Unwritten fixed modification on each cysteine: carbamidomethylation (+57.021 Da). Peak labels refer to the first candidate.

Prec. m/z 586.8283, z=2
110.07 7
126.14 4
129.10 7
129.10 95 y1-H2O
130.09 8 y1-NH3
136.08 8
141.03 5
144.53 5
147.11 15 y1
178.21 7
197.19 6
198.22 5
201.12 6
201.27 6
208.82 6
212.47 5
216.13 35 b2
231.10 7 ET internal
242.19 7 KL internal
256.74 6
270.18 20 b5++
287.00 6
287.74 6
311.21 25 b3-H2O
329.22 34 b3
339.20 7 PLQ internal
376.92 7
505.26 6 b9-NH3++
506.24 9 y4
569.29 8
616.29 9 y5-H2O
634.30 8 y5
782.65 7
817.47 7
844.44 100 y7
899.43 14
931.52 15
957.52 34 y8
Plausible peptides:
* SKLPLQEETK | 99%
Modifications: none; Calculated monoisotopic mass: 1171.6449 Da; Precursor error: -2.4 ppm; Bonds covered: 5 of 9; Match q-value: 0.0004; Protein match: Anti-FecI sigma factor, FecR (Fjoh_3803, A5FD97); Measured neutral mass: 1171.642 Da; Order not shown by the fragments: S1-K2, P4-L5, E7-T9

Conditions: Organism of origin: Flavobacterium johnsoniae UW101. The sample: strain: UW101; extract: SDS-PAGE gel bands, trypsin digest. The enzyme used for digestion was trypsin. Analysis was carried out on Orbitrap Fusion Lumos.